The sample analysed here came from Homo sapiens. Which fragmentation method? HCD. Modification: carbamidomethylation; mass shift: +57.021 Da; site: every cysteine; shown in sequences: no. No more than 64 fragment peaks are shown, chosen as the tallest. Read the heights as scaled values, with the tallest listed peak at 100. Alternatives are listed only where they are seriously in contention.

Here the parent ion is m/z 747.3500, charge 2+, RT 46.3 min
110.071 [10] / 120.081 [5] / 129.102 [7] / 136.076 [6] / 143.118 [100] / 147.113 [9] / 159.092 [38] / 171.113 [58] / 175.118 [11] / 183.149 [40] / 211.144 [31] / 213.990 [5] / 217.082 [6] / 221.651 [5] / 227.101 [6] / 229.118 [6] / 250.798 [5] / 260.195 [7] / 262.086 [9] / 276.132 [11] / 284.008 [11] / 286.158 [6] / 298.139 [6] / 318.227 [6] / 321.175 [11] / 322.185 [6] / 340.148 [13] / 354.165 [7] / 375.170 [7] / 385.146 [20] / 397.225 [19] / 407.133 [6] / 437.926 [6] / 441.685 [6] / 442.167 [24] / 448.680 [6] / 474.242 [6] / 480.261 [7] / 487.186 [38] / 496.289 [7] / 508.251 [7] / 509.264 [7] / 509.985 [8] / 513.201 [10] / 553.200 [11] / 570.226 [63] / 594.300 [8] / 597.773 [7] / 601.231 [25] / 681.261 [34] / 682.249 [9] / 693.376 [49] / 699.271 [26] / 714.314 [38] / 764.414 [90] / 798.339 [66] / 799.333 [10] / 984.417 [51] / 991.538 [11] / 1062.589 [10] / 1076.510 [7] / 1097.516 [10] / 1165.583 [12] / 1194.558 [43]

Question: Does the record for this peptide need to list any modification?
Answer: No, nothing to report.

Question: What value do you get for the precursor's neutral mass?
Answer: Mass (neutral) 1492.685 Da, computed as (m/z − 1.00728) × 2.

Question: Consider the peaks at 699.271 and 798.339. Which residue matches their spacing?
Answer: Subtraction gives 99.068, which matches the residue mass of valine (V) (99.068).

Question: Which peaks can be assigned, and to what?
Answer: 110.071 imm H, 143.118 a2, 159.092 imm W, 171.113 b2, 183.149 PL-CO internal, 211.144 PL internal, 227.101 EP internal, 229.118 VE internal, 385.146 y3, 397.225 PLW internal, 442.167 y4, 496.289 PLWV internal, 513.201 y5, 553.200 y6-NH3, 570.226 y6, 597.773 y11^2, 681.261 y7-H2O, 682.249 y7-NH3, 699.271 y7, 798.339 y8, 984.417 y9, 1097.516 y10, 1194.558 y11

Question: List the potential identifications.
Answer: AVEPLWVEGAGHND
Match probability: 0.99

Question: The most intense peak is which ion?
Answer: For m/z 143.118, the assignment is a2: the first 2 residues (AV), charge 1+, minus CO.